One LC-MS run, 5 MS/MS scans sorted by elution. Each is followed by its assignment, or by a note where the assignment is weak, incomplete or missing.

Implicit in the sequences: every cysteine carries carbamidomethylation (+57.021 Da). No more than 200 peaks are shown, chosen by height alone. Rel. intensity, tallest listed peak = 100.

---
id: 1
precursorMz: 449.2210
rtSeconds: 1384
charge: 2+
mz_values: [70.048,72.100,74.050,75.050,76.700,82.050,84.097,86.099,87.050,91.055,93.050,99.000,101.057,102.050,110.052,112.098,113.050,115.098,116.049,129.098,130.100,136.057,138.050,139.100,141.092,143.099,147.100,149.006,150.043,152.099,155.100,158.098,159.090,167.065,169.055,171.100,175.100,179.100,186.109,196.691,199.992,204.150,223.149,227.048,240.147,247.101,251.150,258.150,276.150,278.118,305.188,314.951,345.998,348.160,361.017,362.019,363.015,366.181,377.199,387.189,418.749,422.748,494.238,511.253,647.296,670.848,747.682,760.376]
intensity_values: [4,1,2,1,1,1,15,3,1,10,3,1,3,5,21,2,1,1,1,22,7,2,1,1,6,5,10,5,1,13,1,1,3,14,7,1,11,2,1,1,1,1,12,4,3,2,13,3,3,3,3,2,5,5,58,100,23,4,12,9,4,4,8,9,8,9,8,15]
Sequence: HLDQQEK, very likely
Modified residues: none | Molecular formula: C37H60N12O14 | Bond coverage: 5 of 6 | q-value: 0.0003 | Protein match: Involucrin (IVL, P07476) | Location: 295-301 | Order not shown by the fragments: E6-K7
Matched peaks: 276.150 (y2) | 647.296 (y5) | 760.376 (y6) | 251.150 (b2) | 366.181 (b3) | 494.238 (b4) | 258.150 (y2-H2O) | 387.189 (y3-NH3) | 348.160 (b3-H2O) | 86.099 (Imm-L/I)

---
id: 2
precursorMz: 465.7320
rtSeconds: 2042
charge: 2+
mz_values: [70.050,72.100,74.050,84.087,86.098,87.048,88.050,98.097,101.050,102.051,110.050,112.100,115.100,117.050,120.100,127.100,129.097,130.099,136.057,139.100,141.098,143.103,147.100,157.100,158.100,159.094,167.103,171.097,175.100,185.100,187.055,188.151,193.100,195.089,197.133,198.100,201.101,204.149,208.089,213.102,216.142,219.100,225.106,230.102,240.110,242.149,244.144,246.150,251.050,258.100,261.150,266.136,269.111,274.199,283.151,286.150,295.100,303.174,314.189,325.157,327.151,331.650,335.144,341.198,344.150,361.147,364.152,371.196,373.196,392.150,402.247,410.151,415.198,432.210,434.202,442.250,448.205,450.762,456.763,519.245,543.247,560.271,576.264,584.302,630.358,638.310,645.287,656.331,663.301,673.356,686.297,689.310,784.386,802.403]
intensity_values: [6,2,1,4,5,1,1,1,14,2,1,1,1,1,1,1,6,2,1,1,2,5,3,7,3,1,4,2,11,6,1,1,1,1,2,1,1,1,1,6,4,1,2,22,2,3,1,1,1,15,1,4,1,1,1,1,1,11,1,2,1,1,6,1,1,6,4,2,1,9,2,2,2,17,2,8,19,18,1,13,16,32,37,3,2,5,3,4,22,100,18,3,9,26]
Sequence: QLEEQQR, likely or QEEQLQR, long shot
More than one sequence is compatible with the scan.
Matched peaks for the first candidate: 303.174 (y2) | 560.271 (y4) | 689.310 (y5) | 802.403 (y6) | 242.149 (b2) | 371.196 (b3) | 286.150 (y2-NH3) | 543.247 (y4-NH3) | 784.386 (y6-H2O) | 86.098 (Imm-L/I)

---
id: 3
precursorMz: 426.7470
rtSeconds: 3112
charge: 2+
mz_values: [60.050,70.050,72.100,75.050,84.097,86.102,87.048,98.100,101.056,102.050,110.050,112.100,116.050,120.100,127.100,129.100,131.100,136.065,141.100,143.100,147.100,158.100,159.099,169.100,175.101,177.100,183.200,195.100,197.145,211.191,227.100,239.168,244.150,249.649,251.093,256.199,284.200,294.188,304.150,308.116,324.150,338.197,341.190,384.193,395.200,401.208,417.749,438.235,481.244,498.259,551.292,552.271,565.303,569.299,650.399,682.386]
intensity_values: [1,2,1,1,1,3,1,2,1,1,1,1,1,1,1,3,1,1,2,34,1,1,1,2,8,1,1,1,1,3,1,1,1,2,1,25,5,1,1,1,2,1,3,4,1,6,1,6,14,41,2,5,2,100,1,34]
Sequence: AVLDLHGK, likely
Matched peaks: 341.190 (y3) | 569.299 (y5) | 682.386 (y6) | 284.200 (b3) | 551.292 (y5-H2O) | 552.271 (y5-NH3) | 256.199 (a3) | 417.749 (precursor-H2O^2+)

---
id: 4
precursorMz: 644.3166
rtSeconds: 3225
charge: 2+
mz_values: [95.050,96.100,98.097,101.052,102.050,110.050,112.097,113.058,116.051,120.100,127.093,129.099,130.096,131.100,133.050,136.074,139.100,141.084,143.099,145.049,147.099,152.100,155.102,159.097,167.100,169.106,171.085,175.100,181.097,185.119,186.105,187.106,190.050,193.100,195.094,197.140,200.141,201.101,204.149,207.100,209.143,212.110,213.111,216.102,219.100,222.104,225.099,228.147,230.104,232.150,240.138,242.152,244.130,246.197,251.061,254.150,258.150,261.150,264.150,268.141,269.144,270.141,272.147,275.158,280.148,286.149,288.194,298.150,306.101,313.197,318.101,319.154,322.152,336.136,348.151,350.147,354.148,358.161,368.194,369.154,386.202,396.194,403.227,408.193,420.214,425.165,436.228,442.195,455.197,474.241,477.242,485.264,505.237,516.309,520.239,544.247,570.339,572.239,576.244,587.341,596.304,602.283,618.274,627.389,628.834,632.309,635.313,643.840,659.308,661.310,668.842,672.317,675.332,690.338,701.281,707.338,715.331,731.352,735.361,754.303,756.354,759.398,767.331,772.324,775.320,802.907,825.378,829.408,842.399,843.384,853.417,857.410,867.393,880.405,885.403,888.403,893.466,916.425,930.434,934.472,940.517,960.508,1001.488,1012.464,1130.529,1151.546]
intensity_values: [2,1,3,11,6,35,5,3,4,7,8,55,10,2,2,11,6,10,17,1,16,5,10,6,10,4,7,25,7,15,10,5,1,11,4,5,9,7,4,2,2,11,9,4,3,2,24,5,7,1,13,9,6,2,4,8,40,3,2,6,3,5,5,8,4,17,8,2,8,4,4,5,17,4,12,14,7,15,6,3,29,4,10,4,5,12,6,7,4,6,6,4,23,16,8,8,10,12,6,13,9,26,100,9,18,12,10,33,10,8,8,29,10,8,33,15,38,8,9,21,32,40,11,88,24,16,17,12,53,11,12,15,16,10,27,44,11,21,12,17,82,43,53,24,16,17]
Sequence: HSEAFEALQQK, near certain
Modified residues: none | Molecular formula: C56H86N16O19 | Bond coverage: 5 of 10 | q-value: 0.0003 | Protein match: Cytoskeleton-associated protein 4 (CKAP4, Q07065) | Location: 395-405 | Order not shown by the fragments: H1-S2, E3-F5, Q9-K11
Matched peaks: 403.227 (y3) | 516.309 (y4) | 587.341 (y5) | 225.099 (b2) | 572.239 (b5) | 701.281 (b6) | 772.324 (b7) | 885.403 (b8) | 386.202 (y3-NH3) | 754.303 (b7-H2O) | 867.393 (b8-H2O) | 544.247 (a5) | 857.410 (a8) | 635.313 (precursor-H2O^2+)

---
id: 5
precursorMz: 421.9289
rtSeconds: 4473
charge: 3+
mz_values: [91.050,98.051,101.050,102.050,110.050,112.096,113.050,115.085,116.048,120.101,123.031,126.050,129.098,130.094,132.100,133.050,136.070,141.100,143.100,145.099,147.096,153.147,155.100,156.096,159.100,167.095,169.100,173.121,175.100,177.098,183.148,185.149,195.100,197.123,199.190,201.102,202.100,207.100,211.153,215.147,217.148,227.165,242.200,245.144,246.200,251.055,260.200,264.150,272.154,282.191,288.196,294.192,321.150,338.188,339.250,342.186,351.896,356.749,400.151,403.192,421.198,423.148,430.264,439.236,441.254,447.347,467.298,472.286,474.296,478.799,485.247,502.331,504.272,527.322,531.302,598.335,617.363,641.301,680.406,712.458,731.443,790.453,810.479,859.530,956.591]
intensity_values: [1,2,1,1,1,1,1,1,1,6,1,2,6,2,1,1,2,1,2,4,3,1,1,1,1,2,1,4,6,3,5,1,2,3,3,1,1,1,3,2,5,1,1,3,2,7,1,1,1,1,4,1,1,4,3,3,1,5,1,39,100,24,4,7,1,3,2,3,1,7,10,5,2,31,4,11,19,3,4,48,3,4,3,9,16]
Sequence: LPPPFPLKQVK, near certain
Modified residues: none | Molecular formula: C63H102N14O13 | Bond coverage: 5 of 10 | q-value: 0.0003 | Order not shown by the fragments: L1-P2, P6-L7, K8-K11
Matched peaks: 502.331 (y4) | 712.458 (y6) | 859.530 (y7) | 430.264 (y7^2+) | 956.591 (y8) | 478.799 (y8^2+) | 527.322 (y9^2+) | 183.148 (a2) | 680.406 (PPFPLK internal)

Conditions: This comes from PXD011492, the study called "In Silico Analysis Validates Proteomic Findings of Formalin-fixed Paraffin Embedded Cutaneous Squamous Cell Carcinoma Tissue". The specimen is from Homo sapiens. The study profiles the proteome of cutaneous squamous cell carcinoma against normal skin using formalin-fixed paraffin-embedded, laser-capture microdissected tissue. Tumor and matched normal skin from the same patients were analysed by label-free LC-MS/MS, and the altered proteins were checked against public protein and gene expression databases. Laser-capture microdissected FFPE tissue was extracted in RapiGest/TEAB with heat, reduced with TCEP, alkylated with iodoacetamide, digested with trypsin and desalted on Oasis HLB. Label-free LC-MS/MS was run on an LTQ Orbitrap. Conditions of this sample: material: skin tissue, formalin-fixed paraffin-embedded, laser-capture microdissected; clinical group: cutaneous squamous cell carcinoma tumor. Enzymatic digestion was performed using trypsin. MS used: LTQ Orbitrap.